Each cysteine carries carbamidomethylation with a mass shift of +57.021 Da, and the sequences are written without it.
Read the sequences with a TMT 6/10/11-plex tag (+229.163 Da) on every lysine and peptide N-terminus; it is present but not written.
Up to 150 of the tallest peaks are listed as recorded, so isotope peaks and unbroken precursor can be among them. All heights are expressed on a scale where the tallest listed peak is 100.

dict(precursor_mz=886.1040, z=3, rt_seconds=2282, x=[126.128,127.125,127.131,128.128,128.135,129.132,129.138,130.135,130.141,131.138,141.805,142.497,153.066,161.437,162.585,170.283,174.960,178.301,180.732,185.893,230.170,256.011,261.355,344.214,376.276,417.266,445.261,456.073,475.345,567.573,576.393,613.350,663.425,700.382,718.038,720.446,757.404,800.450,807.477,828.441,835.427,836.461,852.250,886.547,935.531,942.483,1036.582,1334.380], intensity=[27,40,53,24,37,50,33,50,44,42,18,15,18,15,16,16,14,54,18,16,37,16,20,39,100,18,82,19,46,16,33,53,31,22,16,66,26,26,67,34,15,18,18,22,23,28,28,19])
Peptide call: NTPASGANGDGSM(ox)SQTQSGSTVK, 99%
Molecular formula: C100[13C]8H180N30[15N]2O43S
Calculated mass: 2655.2812 Da
Mass error: +3.4 ppm
Share of listed intensity explained: 75%
Bond coverage: 15 of 22
Protein: Protease 1 (P15636)
Position in protein: 289-311
Neutral mass: 2655.290 Da
Specificity: one end was not made by the enzyme
Fragment annotation: 126.128: tag reporter, 127.125: tag reporter, 127.131: tag reporter, 128.128: tag reporter, 128.135: tag reporter, 129.132: tag reporter, 129.138: tag reporter, 130.135: tag reporter, 130.141: tag reporter, 131.138: tag reporter, 230.170: cleaved tag, 344.214: b1, 376.276: y1, 417.266: a2, 445.261: b2, 475.345: y2, 576.393: y3, 613.350: b4, 663.425: y4, 700.382: b5, 720.446: y5, 757.404: b6, 800.450: a7, 807.477: y6, 828.441: b7, 935.531: y7, 942.483: b8, 1036.582: y8

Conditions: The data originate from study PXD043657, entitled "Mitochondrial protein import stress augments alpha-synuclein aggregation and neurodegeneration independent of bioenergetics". Sample from Mus musculus. Recorded for this sample: material: spinal cord, Triton X-100 insoluble fraction; extract: 0.5% Triton X-100 insoluble fraction. Enzymatic digestion was performed using trypsin. The spectra were recorded on Orbitrap Fusion Lumos.